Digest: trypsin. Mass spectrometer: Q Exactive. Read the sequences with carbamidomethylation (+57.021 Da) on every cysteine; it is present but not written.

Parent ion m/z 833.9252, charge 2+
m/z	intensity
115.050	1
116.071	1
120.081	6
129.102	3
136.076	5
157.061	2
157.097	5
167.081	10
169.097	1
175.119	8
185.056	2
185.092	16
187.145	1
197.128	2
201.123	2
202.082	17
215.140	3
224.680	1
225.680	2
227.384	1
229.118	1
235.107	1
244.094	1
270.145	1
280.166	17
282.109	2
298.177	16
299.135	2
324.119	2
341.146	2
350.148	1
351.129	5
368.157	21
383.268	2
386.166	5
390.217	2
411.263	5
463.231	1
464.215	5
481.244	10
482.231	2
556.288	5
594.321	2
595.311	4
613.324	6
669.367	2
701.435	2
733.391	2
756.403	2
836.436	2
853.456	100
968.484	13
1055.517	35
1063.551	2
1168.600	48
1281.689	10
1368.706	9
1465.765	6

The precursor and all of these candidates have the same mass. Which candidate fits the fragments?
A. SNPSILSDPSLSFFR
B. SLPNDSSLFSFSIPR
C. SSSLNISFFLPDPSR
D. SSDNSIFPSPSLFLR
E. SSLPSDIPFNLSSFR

Candidate A. Matching b and y ions: 15 for A, 4 for B, 1 for C, 1 for D and 1 for E.

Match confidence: 0.99
Annotation:
853.456,y7
1168.600,y10
1055.517,y9
368.157,b4-H2O
280.166,int. PSI-H2O
202.082,b2
185.092,int. PS
298.177,int. PSI
968.484,y8
167.081,int. PS-H2O
1281.689,y11
481.244,b5-H2O
1368.706,y12
175.119,y1
120.081,Imm-F
1465.765,y13
157.097,int. PS-CO
386.166,b4
411.263,int. PSIL
556.288,y4
595.311,b6-NH3
756.403,y6
482.231,b5-NH3
594.321,b6-H2O
733.391,y13++
185.056,b2-NH3
282.109,b3-NH3
299.135,b3
836.436,y7-NH3
669.367,y5
201.123,int. SI
235.107,int. SF